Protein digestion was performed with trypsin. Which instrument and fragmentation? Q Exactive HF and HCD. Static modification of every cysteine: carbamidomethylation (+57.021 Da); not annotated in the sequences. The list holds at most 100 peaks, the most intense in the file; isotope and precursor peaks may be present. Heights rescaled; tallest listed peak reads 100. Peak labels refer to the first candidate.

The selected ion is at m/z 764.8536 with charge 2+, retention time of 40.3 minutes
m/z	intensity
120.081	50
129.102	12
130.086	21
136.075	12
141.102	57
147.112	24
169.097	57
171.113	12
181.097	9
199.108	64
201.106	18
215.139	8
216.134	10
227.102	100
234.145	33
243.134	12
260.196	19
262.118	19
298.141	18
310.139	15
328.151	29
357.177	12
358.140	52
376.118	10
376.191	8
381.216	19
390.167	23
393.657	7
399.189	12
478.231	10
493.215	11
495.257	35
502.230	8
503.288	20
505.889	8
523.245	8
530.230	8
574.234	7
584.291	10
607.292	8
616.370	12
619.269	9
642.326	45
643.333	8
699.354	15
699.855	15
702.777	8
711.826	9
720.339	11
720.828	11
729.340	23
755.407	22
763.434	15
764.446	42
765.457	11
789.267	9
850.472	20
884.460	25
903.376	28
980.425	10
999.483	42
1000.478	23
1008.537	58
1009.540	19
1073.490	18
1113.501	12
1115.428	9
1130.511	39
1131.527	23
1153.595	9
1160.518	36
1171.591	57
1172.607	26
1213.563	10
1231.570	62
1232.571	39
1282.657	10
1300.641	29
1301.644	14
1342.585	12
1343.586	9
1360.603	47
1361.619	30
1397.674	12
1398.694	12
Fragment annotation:
y1 +K	147.112
y2 +S	234.145
y3 +F	381.216
y4 +N	495.257
y5 +F	642.326
y6 +L	755.407
y7 +E	884.460
y8 +D	999.483
y9 +M	1130.511
y10 +T	1231.570
y11 +E	1360.603
y12^2+ +P	729.340
b2 +AP	169.097
b3 +E	298.141
b4 +T	399.189
b5 +M	530.230
y1-H2O	129.102
y1-NH3	130.086
y2-H2O	216.134
y4-NH3	478.231
y9-NH3	1113.501
y10-H2O	1213.563
y10-H2O^2+	607.292
y11-H2O	1342.585
y12-H2O^2+	720.339
y12-NH3^2+	720.828
a2	141.102
internal PE-CO	199.108
internal EL-CO	215.139
internal PE	227.102
internal EL	243.134
internal FN	262.118
internal PET-H2O	310.139
internal PET	328.151
internal MDE	376.118
imm(F)	120.081
y5 iso1	643.333
y8 iso1	1000.478
y10 iso1	1232.571
y11-H2O iso1	1343.586
Call: APETMDELFNFSK
Confidence: almost certain, 99%
Theoretical neutral mass: 1527.6915 Da; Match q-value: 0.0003; Neutral mass: 1527.693 Da; Order taken from the database: none